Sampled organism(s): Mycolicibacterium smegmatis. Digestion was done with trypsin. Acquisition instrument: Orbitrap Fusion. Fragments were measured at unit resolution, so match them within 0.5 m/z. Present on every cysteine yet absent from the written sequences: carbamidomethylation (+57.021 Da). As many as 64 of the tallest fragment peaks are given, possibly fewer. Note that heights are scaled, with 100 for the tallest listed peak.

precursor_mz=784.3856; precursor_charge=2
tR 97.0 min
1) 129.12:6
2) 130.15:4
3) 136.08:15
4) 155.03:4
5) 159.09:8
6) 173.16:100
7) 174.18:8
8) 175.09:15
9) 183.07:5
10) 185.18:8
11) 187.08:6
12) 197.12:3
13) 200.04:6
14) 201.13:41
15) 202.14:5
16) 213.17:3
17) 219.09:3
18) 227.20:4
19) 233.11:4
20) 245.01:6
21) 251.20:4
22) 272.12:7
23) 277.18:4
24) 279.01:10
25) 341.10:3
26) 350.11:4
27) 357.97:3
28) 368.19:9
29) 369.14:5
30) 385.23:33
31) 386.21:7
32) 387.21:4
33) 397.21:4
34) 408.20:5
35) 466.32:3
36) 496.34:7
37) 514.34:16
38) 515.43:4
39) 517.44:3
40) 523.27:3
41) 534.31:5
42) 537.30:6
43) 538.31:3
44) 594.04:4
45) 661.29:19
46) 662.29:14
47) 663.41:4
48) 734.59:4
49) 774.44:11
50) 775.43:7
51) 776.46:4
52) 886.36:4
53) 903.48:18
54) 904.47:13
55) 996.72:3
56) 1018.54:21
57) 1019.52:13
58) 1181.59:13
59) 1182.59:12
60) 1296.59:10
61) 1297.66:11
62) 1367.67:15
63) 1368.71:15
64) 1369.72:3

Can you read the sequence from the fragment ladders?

The precursor's neutral mass is 1566.757 Da, given m/z 784.3856 and charge 2+.

y ions, from the C-terminus, starting at water plus a proton (19.018):
y1 175.09: +156.07 = R
y3 385.23: +210.14 = perhaps L/I + P (order unknown)
y4 514.34: +129.11 = E
y5 661.29: +146.95 = F
y6 774.44: +113.15 = L/I
y7 903.48: +129.04 = E
y8 1018.54: +115.06 = D
y9 1181.59: +163.05 = Y
y10 1296.59: +115.00 = D
y11 1367.67: +71.08 = A
From the end of the y ladder to the whole peptide (MH+): 200.09 = perhaps A + E, or L/I + S, or T + V (order unknown)

Series: b; read from: N-terminus; start: a proton (1.007):
b2 201.13: +200.12 = perhaps A + E, or L/I + S, or T + V (order unknown)
b3 272.12: +70.99 = A
b4 387.21: +115.09 = D

These steps get as far as (200.12 Da)ADYDELFE(210.14 Da)R, leaving the gaps open. Read L as L or I.

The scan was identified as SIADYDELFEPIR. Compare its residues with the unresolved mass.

Gap 200.12 -> SI (200.116)
Gap 210.14 -> PI (210.137)
The peptide's calculated mass is 1566.757 Da.

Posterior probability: 0.99
Marked peaks: 136.08: immonium Y | 173.16: a2 | 175.09: y1 | 183.07: b2-H2O | 201.13: b2 | 272.12: b3 | 368.19: y3-NH3 | 385.23: y3 | 386.21: y3 13C | 387.21: b4 | 496.34: y4-H2O | 514.34: y4 | 515.43: y4 13C | 661.29: y5 | 774.44: y6 | 886.36: y7-NH3 | 903.48: y7 | 904.47: y7 13C | 1018.54: y8 | 1019.52: y8 13C | 1181.59: y9 | 1182.59: y9 13C | 1296.59: y10 | 1367.67: y11 | 1368.71: y11 13C